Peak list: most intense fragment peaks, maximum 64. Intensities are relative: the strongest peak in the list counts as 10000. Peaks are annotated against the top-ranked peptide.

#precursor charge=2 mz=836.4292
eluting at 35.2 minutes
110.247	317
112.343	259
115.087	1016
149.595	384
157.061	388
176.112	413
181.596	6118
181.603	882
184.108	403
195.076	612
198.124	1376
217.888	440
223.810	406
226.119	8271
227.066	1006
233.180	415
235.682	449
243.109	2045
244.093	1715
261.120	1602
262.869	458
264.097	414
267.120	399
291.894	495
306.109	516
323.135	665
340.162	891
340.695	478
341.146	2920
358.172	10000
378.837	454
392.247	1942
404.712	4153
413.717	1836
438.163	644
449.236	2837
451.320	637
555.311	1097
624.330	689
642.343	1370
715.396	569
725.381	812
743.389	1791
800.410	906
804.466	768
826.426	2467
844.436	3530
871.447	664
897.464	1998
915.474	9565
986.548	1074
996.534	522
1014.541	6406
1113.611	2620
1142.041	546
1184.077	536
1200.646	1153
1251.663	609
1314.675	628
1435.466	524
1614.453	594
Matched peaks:
mz,ion
198.124,int PQ-CO
226.119,int PQ
243.109,y2-H2O
244.093,y2-NH3
261.120,y2
340.162,y3-H2O
341.146,y3-NH3
358.172,y3
392.247,b1
555.311,b2
624.330,b3-H2O
642.343,b3
715.396,a4
725.381,b4-H2O
743.389,b4
826.426,b5-H2O
844.436,b5
897.464,b6-H2O
915.474,b6
986.548,a7
996.534,b7-H2O
1014.541,b7
1113.611,b8
1200.646,b9
1314.675,b10
Match: (tmtpro)-SYSTTAVVSNPQN
Conf.: 0.99
Next best: none close
PTMs: a TMTpro tag on the N-terminus; Chemical formula: C65[13C]7H115N17[15N]2O26; Error: +0.1 ppm; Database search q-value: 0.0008; Protein's organism: Mus musculus

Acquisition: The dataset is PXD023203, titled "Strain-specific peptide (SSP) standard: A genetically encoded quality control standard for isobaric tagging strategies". This sample is of Mus musculus origin. Experimental condition: material: liver; mixed channels: liver from 8 mouse strains (129S1/SvImJ, A/J, C57BL/6J, CAST/EiJ, NOD/ShiLtJ, NZO/HlLtJ, PWK/PhJ, WSB/EiJ). enzyme=trypsin. Spectra from Orbitrap Eclipse, fragmentation method HCD.